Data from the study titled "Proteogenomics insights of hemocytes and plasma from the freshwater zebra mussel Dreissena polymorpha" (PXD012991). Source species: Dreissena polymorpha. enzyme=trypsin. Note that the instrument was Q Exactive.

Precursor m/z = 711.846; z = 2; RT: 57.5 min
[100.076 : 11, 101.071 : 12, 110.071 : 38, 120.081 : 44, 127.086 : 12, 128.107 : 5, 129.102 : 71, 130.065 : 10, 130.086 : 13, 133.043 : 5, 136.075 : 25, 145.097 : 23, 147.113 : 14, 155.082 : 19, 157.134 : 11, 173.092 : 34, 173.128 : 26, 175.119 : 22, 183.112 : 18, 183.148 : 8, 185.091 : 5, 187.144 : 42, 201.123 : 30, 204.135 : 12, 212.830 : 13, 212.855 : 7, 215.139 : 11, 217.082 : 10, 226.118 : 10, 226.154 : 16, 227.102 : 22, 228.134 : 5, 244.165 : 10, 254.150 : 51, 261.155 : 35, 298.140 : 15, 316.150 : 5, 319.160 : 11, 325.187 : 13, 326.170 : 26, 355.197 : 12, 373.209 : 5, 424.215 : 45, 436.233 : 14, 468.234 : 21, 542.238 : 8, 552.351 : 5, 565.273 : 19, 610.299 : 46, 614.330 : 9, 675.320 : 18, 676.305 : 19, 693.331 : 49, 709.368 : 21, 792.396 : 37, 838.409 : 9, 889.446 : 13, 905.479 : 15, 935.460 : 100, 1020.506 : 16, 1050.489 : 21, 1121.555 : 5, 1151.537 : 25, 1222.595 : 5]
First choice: ATVTDPEVWYGGK (near certain)
Modifications: none | Explained intensity: 58% | Bonds covered: 11 of 12 | Measured neutral mass: 1421.677 Da | Order not shown by the fragments: A1-T2
Peak identities:
129.102  y1-18
130.086  y1-17
136.075  Y immonium
145.097  a2
147.113  y1
155.082  b2-18
173.092  b2
173.128  internal TV-28
183.112  internal TV-18
201.123  internal TV
204.135  y2
217.082  internal TD
227.102  internal PE
244.165  a3
254.150  b3-18
261.155  y3
298.140  internal VTD-18
316.150  internal VTD
326.170  internal PEV
355.197  b4-18
373.209  b4
424.215  y4
468.234  y8^2+
610.299  y5
709.368  y6
838.409  y7
935.460  y8
1050.489  y9
1151.537  y10